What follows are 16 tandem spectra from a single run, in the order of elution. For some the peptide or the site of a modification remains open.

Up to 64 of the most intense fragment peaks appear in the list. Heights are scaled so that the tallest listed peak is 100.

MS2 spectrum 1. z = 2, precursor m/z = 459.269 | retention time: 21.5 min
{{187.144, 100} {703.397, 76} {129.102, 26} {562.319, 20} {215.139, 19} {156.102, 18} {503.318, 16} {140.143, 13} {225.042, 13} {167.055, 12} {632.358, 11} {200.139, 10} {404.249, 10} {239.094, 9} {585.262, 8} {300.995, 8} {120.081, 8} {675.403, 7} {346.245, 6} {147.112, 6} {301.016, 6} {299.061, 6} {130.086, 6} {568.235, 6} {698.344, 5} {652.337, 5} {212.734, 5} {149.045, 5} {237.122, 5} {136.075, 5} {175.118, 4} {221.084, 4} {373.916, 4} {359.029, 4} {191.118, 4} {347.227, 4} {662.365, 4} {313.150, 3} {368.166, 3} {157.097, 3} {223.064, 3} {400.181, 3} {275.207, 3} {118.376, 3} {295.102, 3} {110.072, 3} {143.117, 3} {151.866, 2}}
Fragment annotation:
| m/z | ion |
|---|---|
| 147.112 | y1 |
| 347.227 | y2 |
| 404.249 | y3 |
| 503.318 | y4 |
| 632.358 | y5 |
| 703.397 | y6 |
| 215.139 | b2 |
| 129.102 | y1-18 |
| 130.086 | y1-17 |
| 187.144 | a2 |
| 157.097 | internal VG |
Match: TIAEVGK(lac)K
Confidence: fairly high, 90%
Calculated mass: 916.5229 Da

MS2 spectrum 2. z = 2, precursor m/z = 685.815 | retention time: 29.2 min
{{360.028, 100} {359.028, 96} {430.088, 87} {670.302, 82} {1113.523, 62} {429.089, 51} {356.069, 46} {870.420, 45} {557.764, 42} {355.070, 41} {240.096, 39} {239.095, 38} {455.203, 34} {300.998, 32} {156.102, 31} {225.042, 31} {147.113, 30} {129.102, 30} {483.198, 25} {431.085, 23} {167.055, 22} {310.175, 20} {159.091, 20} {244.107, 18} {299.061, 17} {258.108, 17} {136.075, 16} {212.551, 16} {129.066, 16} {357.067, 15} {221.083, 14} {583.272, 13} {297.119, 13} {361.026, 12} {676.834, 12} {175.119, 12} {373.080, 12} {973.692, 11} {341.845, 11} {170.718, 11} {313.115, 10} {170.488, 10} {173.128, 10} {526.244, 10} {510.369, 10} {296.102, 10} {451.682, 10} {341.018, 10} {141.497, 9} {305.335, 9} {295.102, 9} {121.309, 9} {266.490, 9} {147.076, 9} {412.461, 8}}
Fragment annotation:
| m/z | ion |
|---|---|
| 147.113 | y1 |
| 310.175 | y2 |
| 526.244 | y4 |
| 583.272 | y5 |
| 670.302 | y6 |
| 870.420 | y7 |
| 1113.523 | y9 |
| 258.108 | b2 |
| 129.102 | y1-18 |
| 240.096 | b2-18 |
| 297.119 | b3-18 |
| 483.198 | b4-18 |
| 136.075 | imm Y |
| 159.091 | imm W |
Match: EQGWK(lac)SGSEYK
Confidence: fairly high, 90%
Calculated mass: 1369.6150 Da

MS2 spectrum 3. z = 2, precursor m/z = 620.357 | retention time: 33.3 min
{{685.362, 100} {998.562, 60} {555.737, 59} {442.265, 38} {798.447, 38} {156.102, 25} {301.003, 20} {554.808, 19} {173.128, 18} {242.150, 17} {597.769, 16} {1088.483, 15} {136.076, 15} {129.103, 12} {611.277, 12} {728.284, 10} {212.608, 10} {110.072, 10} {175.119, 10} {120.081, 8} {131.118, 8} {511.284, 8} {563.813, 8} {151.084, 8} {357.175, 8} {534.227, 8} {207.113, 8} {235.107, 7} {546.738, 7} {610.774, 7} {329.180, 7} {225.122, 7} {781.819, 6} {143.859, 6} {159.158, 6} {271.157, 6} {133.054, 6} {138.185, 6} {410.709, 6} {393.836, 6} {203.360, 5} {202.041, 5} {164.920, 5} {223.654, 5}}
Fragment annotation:
| m/z | ion |
|---|---|
| 175.119 | y1 |
| 685.362 | y6 |
| 798.447 | y7 |
| 998.562 | y8 |
| 563.813 | y9^2 |
| 242.150 | b2 |
| 442.265 | b3 |
| 554.808 | y9-18^2 |
| 225.122 | b2-17 |
| 329.180 | internal QK(lac) |
Match: IQK(lac)LPENAVR
Confidence: fairly high, 90%
Calculated mass: 1238.6983 Da

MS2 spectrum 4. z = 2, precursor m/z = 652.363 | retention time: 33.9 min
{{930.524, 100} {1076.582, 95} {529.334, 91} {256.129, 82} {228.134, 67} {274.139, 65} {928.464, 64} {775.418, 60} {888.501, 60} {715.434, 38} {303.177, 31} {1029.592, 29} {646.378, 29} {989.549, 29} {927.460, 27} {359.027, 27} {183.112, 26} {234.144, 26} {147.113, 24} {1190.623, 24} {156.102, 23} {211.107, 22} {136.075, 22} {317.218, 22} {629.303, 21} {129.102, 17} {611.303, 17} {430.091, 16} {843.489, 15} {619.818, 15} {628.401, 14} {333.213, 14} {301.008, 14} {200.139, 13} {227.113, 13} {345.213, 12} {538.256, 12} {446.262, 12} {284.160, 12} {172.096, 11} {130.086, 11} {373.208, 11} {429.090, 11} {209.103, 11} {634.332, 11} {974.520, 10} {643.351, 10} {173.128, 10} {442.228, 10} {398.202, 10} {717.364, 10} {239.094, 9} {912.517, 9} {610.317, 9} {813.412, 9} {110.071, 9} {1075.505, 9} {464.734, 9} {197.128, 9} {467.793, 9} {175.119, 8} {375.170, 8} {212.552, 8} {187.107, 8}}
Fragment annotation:
| m/z | ion |
|---|---|
| 147.113 | y1 |
| 234.144 | y2 |
| 333.213 | y3 |
| 529.334 | y5 |
| 628.401 | y6 |
| 715.434 | y7 |
| 843.489 | y8 |
| 930.524 | y9 |
| 1029.592 | y10 |
| 274.139 | b3 |
| 373.208 | b4 |
| 129.102 | y1-18 |
| 130.086 | y1-17 |
| 912.517 | y9-18 |
| 256.129 | b3-18 |
| 442.228 | b5-18 |
| 345.213 | a4 |
| 643.351 | parent-17^2 |
| 284.160 | internal SVP |
Match: SSVVSQSVPVVSK picked at isotope +1
Confidence: fairly high, 90%
Calculated mass: 1301.7191 Da

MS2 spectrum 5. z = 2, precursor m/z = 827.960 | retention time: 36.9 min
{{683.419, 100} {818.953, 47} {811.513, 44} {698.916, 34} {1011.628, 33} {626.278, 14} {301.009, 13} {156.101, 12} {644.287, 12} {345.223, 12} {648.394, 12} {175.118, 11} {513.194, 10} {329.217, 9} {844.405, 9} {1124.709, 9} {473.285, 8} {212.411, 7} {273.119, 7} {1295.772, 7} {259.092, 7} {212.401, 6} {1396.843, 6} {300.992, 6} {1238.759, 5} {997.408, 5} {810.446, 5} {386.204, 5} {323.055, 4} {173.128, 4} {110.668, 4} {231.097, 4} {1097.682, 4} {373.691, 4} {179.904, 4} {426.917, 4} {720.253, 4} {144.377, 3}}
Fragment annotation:
| m/z | ion |
|---|---|
| 175.118 | y1 |
| 345.223 | y3 |
| 473.285 | y4 |
| 683.419 | y6 |
| 811.513 | y7 |
| 1011.628 | y8 |
| 1124.709 | y9 |
| 1238.759 | y10 |
| 1295.772 | y11 |
| 648.394 | y11^2 |
| 698.916 | y12^2 |
| 259.092 | b2 |
| 644.287 | b6 |
| 844.405 | b7 |
| 513.194 | b5-18 |
| 626.278 | b6-18 |
| 231.097 | a2 |
| 818.953 | parent-18^2 |
| 273.119 | internal TGN |
| 329.217 | internal K(lac)K |
| 386.204 | internal TGNL |
Match: EETGNLK(lac)KPLQGLR
Confidence: fairly high, 90%
Calculated mass: 1653.9050 Da

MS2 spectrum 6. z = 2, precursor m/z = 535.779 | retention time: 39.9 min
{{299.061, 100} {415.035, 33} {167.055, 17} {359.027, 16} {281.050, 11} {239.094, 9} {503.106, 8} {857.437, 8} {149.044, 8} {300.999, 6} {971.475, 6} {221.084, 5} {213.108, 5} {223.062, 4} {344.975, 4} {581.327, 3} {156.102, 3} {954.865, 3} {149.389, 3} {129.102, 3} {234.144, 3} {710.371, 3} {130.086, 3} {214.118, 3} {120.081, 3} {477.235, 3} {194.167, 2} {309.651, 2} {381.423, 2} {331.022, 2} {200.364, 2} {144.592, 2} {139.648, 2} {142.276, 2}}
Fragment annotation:
| m/z | ion |
|---|---|
| 234.144 | y2 |
| 581.327 | y4 |
| 710.371 | y5 |
| 857.437 | y6 |
| 971.475 | y7 |
| 214.118 | b2 |
| 129.102 | y1-18 |
| 130.086 | y1-17 |
| 477.235 | y7-18^2 |
| 120.081 | imm F |
Match: VNFEK(lac)FSK
Confidence: low, 40%
Not ruled out: something else, low, 60%

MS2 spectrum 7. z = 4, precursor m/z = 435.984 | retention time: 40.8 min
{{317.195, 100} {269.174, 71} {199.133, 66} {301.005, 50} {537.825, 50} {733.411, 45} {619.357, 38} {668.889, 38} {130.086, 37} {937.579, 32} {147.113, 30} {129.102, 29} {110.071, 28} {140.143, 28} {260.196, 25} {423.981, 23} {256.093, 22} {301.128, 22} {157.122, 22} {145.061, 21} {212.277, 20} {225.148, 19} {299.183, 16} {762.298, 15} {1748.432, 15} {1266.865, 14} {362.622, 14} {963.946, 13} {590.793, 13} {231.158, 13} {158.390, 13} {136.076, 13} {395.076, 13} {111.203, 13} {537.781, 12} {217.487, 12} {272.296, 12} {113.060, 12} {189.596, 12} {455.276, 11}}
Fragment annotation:
| m/z | ion |
|---|---|
| 147.113 | y1 |
| 260.196 | y2 |
| 937.579 | y7 |
| 537.825 | y8^2 |
| 619.357 | y9^2 |
| 668.889 | y10^2 |
| 733.411 | y11^2 |
| 129.102 | y1-18 |
| 130.086 | y1-17 |
| 110.071 | imm H |
| 136.076 | imm Y |
Match: MGSEVYHHLK(lac)NIIK
Confidence: medium, 75%
Not ruled out: something else, very low, 25%

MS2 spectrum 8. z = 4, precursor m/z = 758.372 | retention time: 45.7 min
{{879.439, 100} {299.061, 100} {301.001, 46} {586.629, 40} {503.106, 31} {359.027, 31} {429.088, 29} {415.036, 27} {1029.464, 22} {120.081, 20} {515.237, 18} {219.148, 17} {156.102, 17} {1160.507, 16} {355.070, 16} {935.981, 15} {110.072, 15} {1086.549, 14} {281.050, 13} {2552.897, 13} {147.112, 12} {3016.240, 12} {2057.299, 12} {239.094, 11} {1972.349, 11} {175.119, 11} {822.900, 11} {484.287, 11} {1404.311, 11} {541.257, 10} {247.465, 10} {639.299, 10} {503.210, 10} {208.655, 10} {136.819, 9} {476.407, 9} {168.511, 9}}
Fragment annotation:
| m/z | ion |
|---|---|
| 147.112 | y1 |
| 484.287 | y4 |
| 1086.549 | y9 |
| 879.439 | y15^2 |
| 586.629 | y15^3 |
| 935.981 | y16^2 |
| 219.148 | a2 |
| 110.072 | imm H |
| 120.081 | imm F |
Match: FVSMYK(hib)Q(deam)GMLPQGEIFHVHNDSHLK picked at isotope +1
Confidence: low, 40%
Not ruled out: something else, low, 60%

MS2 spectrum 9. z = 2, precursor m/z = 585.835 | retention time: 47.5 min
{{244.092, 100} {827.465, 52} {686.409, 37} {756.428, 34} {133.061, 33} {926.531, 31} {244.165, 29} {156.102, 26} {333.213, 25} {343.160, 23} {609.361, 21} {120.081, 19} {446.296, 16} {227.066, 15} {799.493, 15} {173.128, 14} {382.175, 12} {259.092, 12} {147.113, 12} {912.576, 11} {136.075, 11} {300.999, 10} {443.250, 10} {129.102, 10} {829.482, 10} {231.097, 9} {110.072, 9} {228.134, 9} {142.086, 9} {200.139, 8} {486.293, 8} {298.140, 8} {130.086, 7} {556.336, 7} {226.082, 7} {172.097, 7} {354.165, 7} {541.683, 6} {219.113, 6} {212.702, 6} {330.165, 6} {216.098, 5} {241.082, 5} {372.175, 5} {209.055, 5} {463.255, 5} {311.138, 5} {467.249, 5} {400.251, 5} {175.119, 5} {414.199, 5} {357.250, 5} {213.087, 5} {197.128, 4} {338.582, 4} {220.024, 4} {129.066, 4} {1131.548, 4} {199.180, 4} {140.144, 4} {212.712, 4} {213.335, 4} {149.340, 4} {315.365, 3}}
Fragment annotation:
| m/z | ion |
|---|---|
| 147.113 | y1 |
| 244.165 | y2 |
| 357.250 | y3 |
| 486.293 | y4 |
| 686.409 | y5 |
| 799.493 | y6 |
| 400.251 | y6^2 |
| 912.576 | y7 |
| 259.092 | b2 |
| 372.175 | b3 |
| 129.102 | y1-18 |
| 130.086 | y1-17 |
| 241.082 | b2-18 |
| 354.165 | b3-18 |
| 467.249 | b4-18 |
| 231.097 | a2 |
| 443.250 | internal LK(lac)E |
| 556.336 | internal ELLK(lac) |
Match: EELLK(lac)EIPK
Confidence: fairly high, 90%
Calculated mass: 1169.6544 Da

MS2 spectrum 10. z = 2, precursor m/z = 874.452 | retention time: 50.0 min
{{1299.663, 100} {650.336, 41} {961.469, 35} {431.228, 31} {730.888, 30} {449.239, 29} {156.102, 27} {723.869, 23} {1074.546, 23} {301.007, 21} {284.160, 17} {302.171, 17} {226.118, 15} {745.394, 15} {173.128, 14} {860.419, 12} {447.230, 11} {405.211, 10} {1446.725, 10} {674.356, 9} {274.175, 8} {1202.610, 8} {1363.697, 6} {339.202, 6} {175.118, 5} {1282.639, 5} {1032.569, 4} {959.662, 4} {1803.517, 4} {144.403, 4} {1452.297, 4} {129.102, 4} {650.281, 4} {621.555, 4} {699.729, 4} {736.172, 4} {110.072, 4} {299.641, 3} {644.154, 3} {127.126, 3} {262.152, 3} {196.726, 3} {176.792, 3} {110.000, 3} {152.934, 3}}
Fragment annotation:
| m/z | ion |
|---|---|
| 175.118 | y1 |
| 262.152 | y2 |
| 447.230 | y4 |
| 745.394 | y7 |
| 860.419 | y8 |
| 961.469 | y9 |
| 1202.610 | y11 |
| 1299.663 | y12 |
| 650.336 | y12^2 |
| 1446.725 | y13 |
| 723.869 | y13^2 |
| 302.171 | b2 |
| 449.239 | b3 |
| 674.356 | b5 |
| 1074.546 | b9 |
| 1282.639 | y12-17 |
| 284.160 | b2-18 |
| 431.228 | b3-18 |
| 173.128 | a1 |
| 274.175 | a2 |
| 226.118 | internal PQ |
| 339.202 | internal PQL |
Match: K(lac)TFPQLTDANIANSR
Confidence: fairly high, 90%
Calculated mass: 1746.8901 Da

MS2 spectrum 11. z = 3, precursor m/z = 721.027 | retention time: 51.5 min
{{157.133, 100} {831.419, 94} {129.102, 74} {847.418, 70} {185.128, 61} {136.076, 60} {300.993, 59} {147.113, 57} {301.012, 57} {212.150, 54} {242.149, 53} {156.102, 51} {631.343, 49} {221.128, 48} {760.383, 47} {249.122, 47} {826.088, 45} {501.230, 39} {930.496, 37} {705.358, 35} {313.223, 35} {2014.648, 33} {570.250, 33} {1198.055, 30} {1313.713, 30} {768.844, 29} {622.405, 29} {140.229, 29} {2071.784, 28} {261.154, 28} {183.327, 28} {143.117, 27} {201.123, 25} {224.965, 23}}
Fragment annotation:
| m/z | ion |
|---|---|
| 147.113 | y1 |
| 261.154 | y3 |
| 631.343 | y6 |
| 760.383 | y7 |
| 831.419 | y8 |
| 930.496 | y9 |
| 249.122 | b2 |
| 705.358 | b6 |
| 129.102 | y1-18 |
| 501.230 | y5-17 |
| 221.128 | a2 |
| 242.149 | internal AVA |
Match: TFQTINPATGEAVAEIQEGGK
Confidence: fairly high, 90%
Calculated mass: 2160.0699 Da

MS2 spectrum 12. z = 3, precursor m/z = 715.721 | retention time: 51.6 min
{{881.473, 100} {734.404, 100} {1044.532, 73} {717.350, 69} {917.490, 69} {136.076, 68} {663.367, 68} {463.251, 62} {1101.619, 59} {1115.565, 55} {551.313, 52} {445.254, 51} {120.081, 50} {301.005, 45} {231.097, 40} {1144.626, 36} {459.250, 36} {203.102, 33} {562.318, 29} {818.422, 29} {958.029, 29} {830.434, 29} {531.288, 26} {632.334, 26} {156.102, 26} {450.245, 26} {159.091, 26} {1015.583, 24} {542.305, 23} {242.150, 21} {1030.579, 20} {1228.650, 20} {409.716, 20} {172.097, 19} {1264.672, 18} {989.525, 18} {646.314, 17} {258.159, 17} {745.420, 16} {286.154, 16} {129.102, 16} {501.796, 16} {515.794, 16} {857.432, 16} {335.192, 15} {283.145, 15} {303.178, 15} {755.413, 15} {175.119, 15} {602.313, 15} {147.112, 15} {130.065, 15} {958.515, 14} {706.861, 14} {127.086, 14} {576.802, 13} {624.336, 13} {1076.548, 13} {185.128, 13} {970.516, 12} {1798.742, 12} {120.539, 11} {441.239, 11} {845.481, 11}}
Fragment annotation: no assignments
Match: no reliable match

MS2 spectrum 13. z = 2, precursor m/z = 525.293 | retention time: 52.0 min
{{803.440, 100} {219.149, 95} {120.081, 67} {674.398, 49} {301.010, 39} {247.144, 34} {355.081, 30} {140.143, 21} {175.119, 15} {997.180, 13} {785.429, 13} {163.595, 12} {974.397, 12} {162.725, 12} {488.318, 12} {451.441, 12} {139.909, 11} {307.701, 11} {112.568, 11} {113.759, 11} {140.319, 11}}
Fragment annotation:
| m/z | ion |
|---|---|
| 175.119 | y1 |
| 488.318 | y3 |
| 674.398 | y4 |
| 803.440 | y5 |
| 247.144 | b2 |
| 785.429 | y5-18 |
| 219.149 | a2 |
| 120.081 | imm F |
Match: VFEWIK(lac)R
Confidence: fairly high, 90%
Calculated mass: 1048.5706 Da

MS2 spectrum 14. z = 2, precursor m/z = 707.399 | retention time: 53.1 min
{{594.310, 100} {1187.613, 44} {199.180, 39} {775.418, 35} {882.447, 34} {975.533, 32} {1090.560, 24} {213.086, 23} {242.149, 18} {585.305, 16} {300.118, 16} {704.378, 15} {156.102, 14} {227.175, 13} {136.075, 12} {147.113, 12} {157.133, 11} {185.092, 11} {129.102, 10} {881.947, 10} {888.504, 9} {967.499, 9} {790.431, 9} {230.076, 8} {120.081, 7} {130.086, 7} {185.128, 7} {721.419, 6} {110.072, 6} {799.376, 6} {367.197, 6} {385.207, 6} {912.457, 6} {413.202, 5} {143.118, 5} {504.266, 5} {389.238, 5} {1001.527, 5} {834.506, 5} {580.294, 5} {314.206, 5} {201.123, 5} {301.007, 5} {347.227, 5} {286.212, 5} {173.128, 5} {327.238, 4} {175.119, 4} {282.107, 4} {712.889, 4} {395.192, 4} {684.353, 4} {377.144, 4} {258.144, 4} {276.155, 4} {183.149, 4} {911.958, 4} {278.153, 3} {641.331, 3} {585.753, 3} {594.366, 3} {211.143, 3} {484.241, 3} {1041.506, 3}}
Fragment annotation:
| m/z | ion |
|---|---|
| 147.113 | y1 |
| 276.155 | y2 |
| 389.238 | y3 |
| 504.266 | y4 |
| 704.378 | y5 |
| 775.418 | y6 |
| 888.504 | y7 |
| 975.533 | y8 |
| 1090.560 | y9 |
| 1187.613 | y10 |
| 594.310 | y10^2 |
| 227.175 | b2 |
| 129.102 | y1-18 |
| 130.086 | y1-17 |
| 258.144 | y2-18 |
| 585.305 | y10-18^2 |
| 199.180 | a2 |
| 157.133 | internal IA-28 |
| 173.128 | internal SI-28 |
| 183.149 | internal LP-28 |
| 185.092 | internal PD-28 |
| 185.128 | internal IA |
| 201.123 | internal SI |
| 211.143 | internal LP |
| 213.086 | internal PD |
| 282.107 | internal PDS-18 |
| 300.118 | internal PDS |
| 413.202 | internal LPDS |
| 484.241 | internal PDSIA |
| 684.353 | internal PDSIAK(lac) |
Match: LLPDSIAK(lac)DIEK
Confidence: fairly high, 90%
Calculated mass: 1412.7763 Da

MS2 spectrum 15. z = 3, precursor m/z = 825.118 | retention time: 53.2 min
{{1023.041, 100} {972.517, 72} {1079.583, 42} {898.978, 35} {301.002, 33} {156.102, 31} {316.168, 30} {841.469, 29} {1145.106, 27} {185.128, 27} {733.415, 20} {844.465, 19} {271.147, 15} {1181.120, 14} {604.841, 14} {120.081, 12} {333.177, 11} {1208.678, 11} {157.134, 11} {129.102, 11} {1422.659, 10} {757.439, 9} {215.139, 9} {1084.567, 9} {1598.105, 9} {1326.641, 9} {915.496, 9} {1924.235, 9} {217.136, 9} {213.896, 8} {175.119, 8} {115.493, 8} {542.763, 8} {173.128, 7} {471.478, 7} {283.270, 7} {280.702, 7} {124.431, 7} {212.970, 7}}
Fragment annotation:
| m/z | ion |
|---|---|
| 175.119 | y1 |
| 844.465 | y9 |
| 915.496 | y10 |
| 1208.678 | y13 |
| 604.841 | y13^2 |
| 733.415 | y15^2 |
| 185.128 | b2 |
| 316.168 | b3 |
| 157.134 | a2 |
| 120.081 | imm F |
Match: IAMLTFDK(hib)TRPPVAAGATGLAQR picked at isotope +2
Confidence: low, 40%
Not ruled out: something else, low, 60%

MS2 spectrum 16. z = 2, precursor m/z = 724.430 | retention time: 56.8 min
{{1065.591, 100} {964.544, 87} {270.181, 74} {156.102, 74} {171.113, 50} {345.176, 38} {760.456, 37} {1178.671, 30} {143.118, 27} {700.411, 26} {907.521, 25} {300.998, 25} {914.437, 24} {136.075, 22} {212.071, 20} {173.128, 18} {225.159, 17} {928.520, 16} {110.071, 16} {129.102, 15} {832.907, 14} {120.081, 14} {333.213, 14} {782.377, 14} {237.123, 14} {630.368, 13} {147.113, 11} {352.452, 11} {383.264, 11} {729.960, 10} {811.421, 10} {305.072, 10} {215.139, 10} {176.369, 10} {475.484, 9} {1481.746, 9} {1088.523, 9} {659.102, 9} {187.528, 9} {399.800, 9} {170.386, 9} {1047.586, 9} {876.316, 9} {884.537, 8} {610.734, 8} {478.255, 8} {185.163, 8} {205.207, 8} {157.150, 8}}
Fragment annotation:
| m/z | ion |
|---|---|
| 147.113 | y1 |
| 333.213 | y3 |
| 760.456 | y7 |
| 907.521 | y8 |
| 964.544 | y9 |
| 1065.591 | y10 |
| 1178.671 | y11 |
| 171.113 | b2 |
| 270.181 | b3 |
| 383.264 | b4 |
| 129.102 | y1-18 |
| 1047.586 | y10-18 |
| 630.368 | y12-18^2 |
| 143.118 | a2 |
| 215.139 | internal LT |
| 120.081 | imm F |
Match: AVVLTGFGGLK(lac)SVK
Confidence: fairly high, 90%
Calculated mass: 1446.8446 Da

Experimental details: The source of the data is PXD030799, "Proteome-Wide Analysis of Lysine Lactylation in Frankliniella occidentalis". The analysed material came from Frankliniella sp. BIOUG14947-G11. Whole thrips ground in liquid nitrogen, urea lysis, TCA precipitation, trypsin digestion, anti-L-lactyllysine antibody immunoaffinity enrichment; nanoLC reversed-phase C18, 60 min gradient, Orbitrap data-dependent MS/MS (HCD). Sample details: material: whole insect; extract: anti-lactyllysine immunoaffinity enrichment. The peptides come from proteins digested with trypsin. Instrument = Q Exactive HF; fragmentation = HCD.